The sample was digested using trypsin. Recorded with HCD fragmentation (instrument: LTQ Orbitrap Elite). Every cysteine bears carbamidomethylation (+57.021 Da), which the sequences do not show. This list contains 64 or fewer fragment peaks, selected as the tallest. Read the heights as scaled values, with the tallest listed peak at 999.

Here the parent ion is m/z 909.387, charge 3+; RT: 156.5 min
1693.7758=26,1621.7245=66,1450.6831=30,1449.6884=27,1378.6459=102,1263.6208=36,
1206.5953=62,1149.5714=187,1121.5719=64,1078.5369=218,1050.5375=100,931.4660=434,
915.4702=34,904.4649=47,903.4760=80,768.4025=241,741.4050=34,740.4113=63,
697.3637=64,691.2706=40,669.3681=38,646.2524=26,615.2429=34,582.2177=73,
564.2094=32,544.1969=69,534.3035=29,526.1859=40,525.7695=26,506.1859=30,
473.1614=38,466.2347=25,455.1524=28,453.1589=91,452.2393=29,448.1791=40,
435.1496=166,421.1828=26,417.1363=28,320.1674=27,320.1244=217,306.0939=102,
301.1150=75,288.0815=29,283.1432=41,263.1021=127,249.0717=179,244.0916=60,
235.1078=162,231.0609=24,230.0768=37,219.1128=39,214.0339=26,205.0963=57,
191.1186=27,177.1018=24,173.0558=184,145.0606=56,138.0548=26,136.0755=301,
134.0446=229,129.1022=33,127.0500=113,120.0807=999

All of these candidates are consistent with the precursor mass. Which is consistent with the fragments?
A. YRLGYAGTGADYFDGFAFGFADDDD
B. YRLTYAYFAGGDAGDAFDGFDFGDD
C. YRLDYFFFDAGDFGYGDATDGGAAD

Candidate B: YRLTYAYFAGGDAGDAFDGFDFGDD. Compare the matched b and y ions: 3 for A, 17 for B and 2 for C.

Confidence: very high, 99%
What each peak is: 134.04 (y1) | 249.07 (y2) | 306.09 (y3) | 453.16 (y4) | 320.17 (b2) | 534.30 (b4) | 697.36 (b5) | 768.40 (b6) | 931.47 (b7) | 466.23 (b7^2+) | 1078.54 (b8) | 1149.57 (b9) | 1206.60 (b10) | 1263.62 (b11) | 1378.65 (b12) | 1449.69 (b13) | 1621.72 (b15) | 231.06 (y2-18) | 288.08 (y3-18) | 435.15 (y4-18) | 669.37 (a5) | 740.41 (a6) | 903.48 (a7) | 1050.54 (a8) | 1121.57 (a9) | 145.06 (int. GD-28) | 173.06 (int. GD) | 177.10 (int. GF-28) | 191.12 (int. FA-28) | 205.10 (int. GF) | 219.11 (int. FA) | 230.08 (int. GGD) | 235.11 (int. YA) | 244.09 (int. GDA) | 263.10 (int. FD) | 301.12 (int. AGGD) | 320.12 (int. FDG) | 120.08 (immonium F) | 136.08 (immonium Y) | 1450.68 (b13 M+1)